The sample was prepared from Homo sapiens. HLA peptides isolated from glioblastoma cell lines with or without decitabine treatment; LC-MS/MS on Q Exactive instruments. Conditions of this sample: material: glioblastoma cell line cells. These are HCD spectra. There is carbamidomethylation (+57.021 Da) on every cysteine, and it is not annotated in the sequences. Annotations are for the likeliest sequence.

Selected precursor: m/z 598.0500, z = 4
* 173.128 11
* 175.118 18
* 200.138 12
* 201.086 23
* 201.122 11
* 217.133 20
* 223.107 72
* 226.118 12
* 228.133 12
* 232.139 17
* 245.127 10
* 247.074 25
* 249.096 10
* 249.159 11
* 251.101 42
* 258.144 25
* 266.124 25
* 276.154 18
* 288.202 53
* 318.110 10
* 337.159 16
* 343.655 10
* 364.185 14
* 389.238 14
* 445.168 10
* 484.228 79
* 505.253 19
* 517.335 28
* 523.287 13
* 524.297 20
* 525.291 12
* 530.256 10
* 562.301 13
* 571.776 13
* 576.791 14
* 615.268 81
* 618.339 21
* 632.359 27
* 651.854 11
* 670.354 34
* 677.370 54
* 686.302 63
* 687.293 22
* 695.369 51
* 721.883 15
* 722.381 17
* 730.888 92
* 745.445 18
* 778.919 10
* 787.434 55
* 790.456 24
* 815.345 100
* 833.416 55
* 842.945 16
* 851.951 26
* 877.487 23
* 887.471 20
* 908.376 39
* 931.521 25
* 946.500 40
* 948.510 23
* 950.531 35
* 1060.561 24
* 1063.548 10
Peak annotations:
ion	m/z
int(AE)	201.086
b2-NH3	249.096
y2-H2O	258.144
b2	266.124
y2	276.154
b3	337.159
b6++	343.655
y3	389.238
b4	484.228
y4	517.335
y13+++	525.291
b5	615.268
y5	632.359
y10++	651.854
b6	686.302
y11++	695.369
y12-H2O++	721.883
y12-NH3++	722.381
y12++	730.888
y6	745.445
y13-NH3++	778.919
y13++	787.434
b7	815.345
y14-H2O++	842.945
y14++	851.951
y15++	887.471
y7	931.521
y8	1060.561
What it could be:
1) HQAFMAELASNKEWLDKIEK via the M+1 peak - strong, 90%
Modified residues: none; Formula: C107H166N28O32S; Calculated mass: 2387.1944 Da; Source protein: Spectrin beta chain, non-erythrocytic 1 (SPTBN1, Q01082); Precursor neutral mass: 2388.171 Da (M+1 peak)